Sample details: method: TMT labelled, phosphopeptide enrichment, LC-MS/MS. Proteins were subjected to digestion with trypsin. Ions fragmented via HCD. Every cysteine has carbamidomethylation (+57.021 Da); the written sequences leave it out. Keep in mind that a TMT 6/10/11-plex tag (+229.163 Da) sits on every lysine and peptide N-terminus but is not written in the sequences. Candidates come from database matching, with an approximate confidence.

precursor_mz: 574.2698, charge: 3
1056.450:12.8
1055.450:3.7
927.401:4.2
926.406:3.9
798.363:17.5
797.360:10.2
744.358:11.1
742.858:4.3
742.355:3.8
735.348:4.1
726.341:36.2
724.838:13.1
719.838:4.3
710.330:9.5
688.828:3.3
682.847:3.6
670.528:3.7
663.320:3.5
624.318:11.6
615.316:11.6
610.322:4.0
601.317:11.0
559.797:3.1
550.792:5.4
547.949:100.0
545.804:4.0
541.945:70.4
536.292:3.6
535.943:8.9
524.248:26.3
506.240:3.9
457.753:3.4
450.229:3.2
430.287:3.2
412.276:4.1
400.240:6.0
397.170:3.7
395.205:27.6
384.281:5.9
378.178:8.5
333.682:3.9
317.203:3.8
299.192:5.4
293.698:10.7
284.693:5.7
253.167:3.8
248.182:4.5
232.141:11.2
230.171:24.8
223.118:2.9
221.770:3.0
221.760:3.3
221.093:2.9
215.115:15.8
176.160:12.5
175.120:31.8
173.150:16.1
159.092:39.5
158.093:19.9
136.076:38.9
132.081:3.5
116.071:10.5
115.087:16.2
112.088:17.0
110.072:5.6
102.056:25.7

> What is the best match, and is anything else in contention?
S[+79.9663]LREESWEYGR [almost certain]

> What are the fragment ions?
imm. E 102.056; imm. R-NH3 112.088; imm. Y 136.076; y1-NH3 158.093; imm. W 159.092; y1 175.120; y2-NH3 215.115; cleaved tag 230.171; y2 232.141; b3-H3PO4^2 284.693; b3^2 333.682; y3-NH3 378.178; y3 395.205; b1 397.170; b2-H3PO4 412.276; b6^2 506.240; y4 524.248; y5 710.330; y6 797.360; y7 926.406; y8 1055.450

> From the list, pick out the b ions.
b1, b3 and b6.

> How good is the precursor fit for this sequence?
Theoretical m/z = 574.2680, thus error = +3.2 ppm.

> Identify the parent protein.
Putative RNA-binding protein Luc7-like 1 (Luc7l, Q9CYI4), residues 331 to 341.

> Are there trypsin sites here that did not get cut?
1, after R3.